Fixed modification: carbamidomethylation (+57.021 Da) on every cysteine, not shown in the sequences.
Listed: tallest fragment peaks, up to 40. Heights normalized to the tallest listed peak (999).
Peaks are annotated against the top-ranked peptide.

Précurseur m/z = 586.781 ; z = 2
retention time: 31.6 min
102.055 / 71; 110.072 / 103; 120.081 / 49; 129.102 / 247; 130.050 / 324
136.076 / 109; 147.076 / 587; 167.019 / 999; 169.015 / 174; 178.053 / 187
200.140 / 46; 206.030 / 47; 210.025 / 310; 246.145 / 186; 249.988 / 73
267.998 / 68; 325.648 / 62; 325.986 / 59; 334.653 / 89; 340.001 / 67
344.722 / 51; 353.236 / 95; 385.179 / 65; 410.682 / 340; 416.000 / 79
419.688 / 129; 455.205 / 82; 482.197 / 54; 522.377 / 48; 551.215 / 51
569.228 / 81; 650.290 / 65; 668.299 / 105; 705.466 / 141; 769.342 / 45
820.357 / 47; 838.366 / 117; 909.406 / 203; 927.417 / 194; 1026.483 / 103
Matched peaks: 147.08 is y1 | 246.15 is y2 | 482.20 is b5 | 569.23 is b6 | 668.30 is b7 | 334.65 is b7 2+ | 769.34 is b8 | 385.18 is b8 2+ | 927.42 is b10 | 1026.48 is b11 | 130.05 is y1-NH3 | 551.22 is b6-H2O | 650.29 is b7-H2O | 325.65 is b7-H2O 2+ | 838.37 is b9-H2O | 419.69 is b9-H2O 2+ | 909.41 is b10-H2O | 455.21 is b10-H2O 2+ | 110.07 is imm H
Match: HSAADSVTSAVQ
Confidence: 0.99
Other contenders: none
Elemental formula: C47H77N15O20
Backbone bonds with an ion: 6 of 11
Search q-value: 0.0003
Species: Homo sapiens
Precursor neutral mass: 1171.547 Da
Termini: one end was not made by the enzyme

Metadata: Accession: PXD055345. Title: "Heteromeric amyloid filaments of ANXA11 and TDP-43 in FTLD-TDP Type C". The sample was sourced from Homo sapiens. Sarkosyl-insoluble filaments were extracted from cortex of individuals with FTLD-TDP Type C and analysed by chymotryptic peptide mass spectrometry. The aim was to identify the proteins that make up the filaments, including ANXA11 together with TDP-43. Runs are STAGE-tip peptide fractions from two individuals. The sample: material: prefrontal cortex, sarkosyl-insoluble filament extract; clinical group: FTLD-TDP type C; extract: sarkosyl-insoluble, chymotrypsin digest; fraction: 1. The proteins were cleaved with chymotrypsin. For these measurements the instrument was Q Exactive Plus and fragmentation was done by HCD.